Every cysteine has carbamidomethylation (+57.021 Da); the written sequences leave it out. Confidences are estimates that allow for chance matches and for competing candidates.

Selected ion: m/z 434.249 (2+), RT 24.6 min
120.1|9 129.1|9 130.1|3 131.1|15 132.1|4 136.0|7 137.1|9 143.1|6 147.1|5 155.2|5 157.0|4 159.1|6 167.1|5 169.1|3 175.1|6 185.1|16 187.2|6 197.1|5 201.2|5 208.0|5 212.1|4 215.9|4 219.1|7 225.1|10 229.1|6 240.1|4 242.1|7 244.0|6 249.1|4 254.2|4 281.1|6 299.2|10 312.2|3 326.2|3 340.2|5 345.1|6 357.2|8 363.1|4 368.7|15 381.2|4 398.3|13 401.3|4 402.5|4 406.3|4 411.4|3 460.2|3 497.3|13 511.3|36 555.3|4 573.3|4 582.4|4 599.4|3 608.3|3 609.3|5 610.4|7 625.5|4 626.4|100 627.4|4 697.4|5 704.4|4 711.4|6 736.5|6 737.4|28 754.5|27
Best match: LQDLVNR(+10.01)
Est. probability: 0.99
Elemental formula: C30[13C]6H64N8[15N]4O12 | Backbone bonds with an ion: 6 of 6 | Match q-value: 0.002 | Source protein: Retinoblastoma-binding protein 5 (RBBP5, Q15291) | Taxon: Homo sapiens | Precursor neutral mass: 866.483 Da
Fragment annotation: 185.1: y1 | 299.2: y2 | 398.3: y3 | 511.3: y4 | 626.4: y5 | 754.5: y6 | 242.1: b2 | 357.2: b3 | 167.1: y1-H2O | 381.2: y3-NH3 | 609.3: y5-NH3 | 737.4: y6-NH3 | 368.7: y6-H2O²⁺ | 225.1: b2-NH3 | 340.2: b3-NH3 | 627.4: y5 M+1

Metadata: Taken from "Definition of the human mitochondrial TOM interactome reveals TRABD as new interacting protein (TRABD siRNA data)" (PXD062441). The sample derives from Homo sapiens. Recorded for this sample: strain: HEK293 Flp-In T-REx; material: whole cell lysate; medium: SILAC DMEM high glucose with 10% dialyzed FBS; time: 72 h after siRNA transfection; silac mix: TRABD siRNA versus non-targeting siRNA. Enzyme: trypsin. The peptide ions were fragmented by HCD; the mass spectrometer was Orbitrap Ascend. Low-resolution MS/MS; allow 0.5 m/z on fragment masses.